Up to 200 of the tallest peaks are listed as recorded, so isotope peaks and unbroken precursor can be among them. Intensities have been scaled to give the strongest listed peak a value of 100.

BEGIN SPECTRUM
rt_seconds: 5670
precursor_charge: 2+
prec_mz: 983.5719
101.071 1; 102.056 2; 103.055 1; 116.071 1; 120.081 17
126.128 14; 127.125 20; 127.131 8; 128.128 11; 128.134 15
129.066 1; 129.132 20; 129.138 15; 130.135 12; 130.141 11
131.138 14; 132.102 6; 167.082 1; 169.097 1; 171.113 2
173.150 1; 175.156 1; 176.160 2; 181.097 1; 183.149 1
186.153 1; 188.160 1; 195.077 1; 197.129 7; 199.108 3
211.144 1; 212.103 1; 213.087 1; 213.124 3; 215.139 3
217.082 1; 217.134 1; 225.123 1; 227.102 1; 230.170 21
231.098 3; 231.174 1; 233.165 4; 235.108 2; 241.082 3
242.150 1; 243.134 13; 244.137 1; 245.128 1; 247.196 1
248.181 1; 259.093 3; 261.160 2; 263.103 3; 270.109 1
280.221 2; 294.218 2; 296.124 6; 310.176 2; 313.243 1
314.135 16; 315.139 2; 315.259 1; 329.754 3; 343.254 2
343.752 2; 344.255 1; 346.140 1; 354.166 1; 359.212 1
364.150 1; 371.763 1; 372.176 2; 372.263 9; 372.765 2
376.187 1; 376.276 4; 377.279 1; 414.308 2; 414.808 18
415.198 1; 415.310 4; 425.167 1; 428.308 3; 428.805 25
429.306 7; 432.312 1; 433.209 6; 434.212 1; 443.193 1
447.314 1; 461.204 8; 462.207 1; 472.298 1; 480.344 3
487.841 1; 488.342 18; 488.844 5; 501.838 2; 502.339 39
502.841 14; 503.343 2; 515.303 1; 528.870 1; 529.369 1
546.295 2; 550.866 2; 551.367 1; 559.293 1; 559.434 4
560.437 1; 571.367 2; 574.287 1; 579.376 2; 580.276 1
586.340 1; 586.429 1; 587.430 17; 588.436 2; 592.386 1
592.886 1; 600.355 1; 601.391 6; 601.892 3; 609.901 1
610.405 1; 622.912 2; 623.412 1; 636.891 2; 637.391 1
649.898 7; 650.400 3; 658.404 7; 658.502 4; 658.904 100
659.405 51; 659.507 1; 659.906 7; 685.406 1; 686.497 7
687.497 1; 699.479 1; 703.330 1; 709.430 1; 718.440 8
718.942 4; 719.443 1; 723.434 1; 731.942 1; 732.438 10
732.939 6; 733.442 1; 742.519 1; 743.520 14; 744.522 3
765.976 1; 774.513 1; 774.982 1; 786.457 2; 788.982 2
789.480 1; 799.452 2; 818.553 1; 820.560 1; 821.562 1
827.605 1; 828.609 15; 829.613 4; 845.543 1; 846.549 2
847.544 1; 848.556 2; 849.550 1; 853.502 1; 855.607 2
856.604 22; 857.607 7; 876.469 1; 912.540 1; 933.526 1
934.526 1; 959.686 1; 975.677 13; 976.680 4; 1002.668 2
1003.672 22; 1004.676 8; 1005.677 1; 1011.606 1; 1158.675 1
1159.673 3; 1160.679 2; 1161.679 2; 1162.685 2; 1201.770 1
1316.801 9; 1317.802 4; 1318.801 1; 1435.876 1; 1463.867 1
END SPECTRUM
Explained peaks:
* 132.10 = y1
* 587.43 = b1
* 686.50 = b2
* 743.52 = b3
* 856.60 = b4
* 1003.67 = b5
* 550.87 = b6^2
* 1201.77 = b7
* 601.39 = b7^2
* 1316.80 = b8
* 658.90 = b8^2
* 1463.87 = b9
* 732.44 = b9^2
* 788.98 = b10^2
* 853.50 = b11^2
* 243.13 = y2-H2O
* 372.18 = y3-H2O
* 592.39 = b7-H2O^2
* 649.90 = b8-H2O^2
* 723.43 = b9-H2O^2
* 559.43 = a1
* 658.50 = a2
* 828.61 = a4
* 975.68 = a5
* 1435.88 = a9
* 171.11 = internal GL
* 181.10 = internal PT-H2O
* 199.11 = internal PT
* 217.08 = internal TD
* 217.13 = internal FP-CO
* 231.10 = internal EE-CO
* 233.17 = internal LF-CO
* 235.11 = internal DF-CO
* 241.08 = internal EE-H2O
* 245.13 = internal FP
* 259.09 = internal EE
* 261.16 = internal LF
* 263.10 = internal DF
* 296.12 = internal PTD-H2O
* 314.14 = internal PTD
* 346.14 = internal TDF-H2O
* 364.15 = internal TDF
* 376.19 = internal DFL
* 461.20 = internal FPTD
* 574.29 = internal PTDFL
* 703.33 = internal PTDFLE
* 102.06 = Imm-E
* 120.08 = Imm-F
* 230.17 = whole tag
* 126.13 = reporter ion
* 127.13 = reporter ion
* 127.13 = reporter ion
* 128.13 = reporter ion
* 128.13 = reporter ion
* 129.13 = reporter ion
* 129.14 = reporter ion
* 130.14 = reporter ion
* 130.14 = reporter ion
* 131.14 = reporter ion
* 231.17 = whole tag 13C
* 244.14 = y2-H2O 13C
* 315.14 = internal PTD 13C
* 462.21 = internal FPTD 13C
* 551.37 = b6^2 13C
* 560.44 = a1 13C
* 588.44 = b1 13C
* 592.89 = b7-H2O^2 13C
* 601.89 = b7^2 13C
* 650.40 = b8-H2O^2 13C
* 659.41 = b8^2 13C
* 659.51 = a2 13C
* 659.91 = b8^2 13C2
* 687.50 = b2 13C
* 732.94 = b9^2 13C
* 733.44 = b9^2 13C2
* 744.52 = b3 13C
* 789.48 = b10^2 13C
* 829.61 = a4 13C
* 857.61 = b4 13C
* 976.68 = a5 13C
* 1004.68 = b5 13C
* 1005.68 = b5 13C2
* 1317.80 = b8 13C
* 1318.80 = b8 13C2
Match: (tmt)-K(tmt)VGLFPTDFLEEI [very high]
Precursor mass error: +3.2 ppm | Intensity explained: 68% | Bonds covered: 12 of 12 | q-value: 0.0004 | Source protein: SH3 and cysteine-rich domain-containing protein 3 (Stac3, Q8BZ71) | Protein's organism: Mus musculus | Precursor neutral mass: 1965.129 Da

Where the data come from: Material from Mus musculus was analysed. The sample: material: skeletal muscle. Peptides were produced with trypsin as the protease. What were the spectra measured on? Q Exactive HF.